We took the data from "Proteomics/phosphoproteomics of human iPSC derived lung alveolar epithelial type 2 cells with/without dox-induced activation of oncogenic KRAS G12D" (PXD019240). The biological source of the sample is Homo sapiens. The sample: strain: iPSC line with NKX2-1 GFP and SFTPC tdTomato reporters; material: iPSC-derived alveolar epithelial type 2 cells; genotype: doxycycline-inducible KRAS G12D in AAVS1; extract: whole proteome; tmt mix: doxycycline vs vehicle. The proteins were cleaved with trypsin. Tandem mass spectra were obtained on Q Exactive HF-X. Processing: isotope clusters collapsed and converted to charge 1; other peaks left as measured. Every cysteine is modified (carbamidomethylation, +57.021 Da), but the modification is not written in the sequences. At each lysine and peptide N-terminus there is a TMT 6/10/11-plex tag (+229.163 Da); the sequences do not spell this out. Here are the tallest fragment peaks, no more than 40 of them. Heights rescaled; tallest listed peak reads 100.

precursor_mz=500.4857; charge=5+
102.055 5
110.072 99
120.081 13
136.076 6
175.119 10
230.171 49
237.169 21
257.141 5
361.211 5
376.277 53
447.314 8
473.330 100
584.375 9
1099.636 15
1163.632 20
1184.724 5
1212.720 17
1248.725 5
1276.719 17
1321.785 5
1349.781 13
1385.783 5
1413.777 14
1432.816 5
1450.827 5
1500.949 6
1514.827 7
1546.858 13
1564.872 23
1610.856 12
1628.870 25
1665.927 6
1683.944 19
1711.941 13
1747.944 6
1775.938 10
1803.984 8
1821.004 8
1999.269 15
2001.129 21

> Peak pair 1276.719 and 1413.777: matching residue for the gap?
The gap amounts to 137.058; the matching residue is histidine (H) at residue mass 137.059.

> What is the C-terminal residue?
The residue is lysine (K).

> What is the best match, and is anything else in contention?
MM[Oxidation]SPNKLHTNFHIPK
Probability correct: 98%

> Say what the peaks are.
{"imm. H": 110.07, "imm. F": 120.08, "intact tag": 230.17, "y(2)++": 237.17, "b(1)": 361.21, "y(1)": 376.28, "y(2)": 473.33, "b(6)-CH4SO": 1099.64, "b(6)": 1163.63, "b(7)-CH4SO": 1212.72, "a(7)": 1248.73, "b(7)": 1276.72, "b(8)-CH4SO": 1349.78, "a(8)": 1385.78, "b(8)": 1413.78, "b(9)-CH4SO": 1450.83, "b(9)": 1514.83, "b(10)-CH4SO": 1564.87, "b(10)-H2O": 1610.86, "b(10)": 1628.87, "b(11)-CH4SO": 1711.94, "a(11)": 1747.94, "b(11)": 1775.94}

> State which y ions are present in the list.
y1 and y2.

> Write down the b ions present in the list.
b1, b6, b7, b8, b9, b10 and b11.

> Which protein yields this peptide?
Tyrosine-protein kinase BAZ1B (BAZ1B, Q9UIG0), residues 372 to 386.

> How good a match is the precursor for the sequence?
The calculated value is m/z 500.4854, and the resulting error is +0.6 ppm.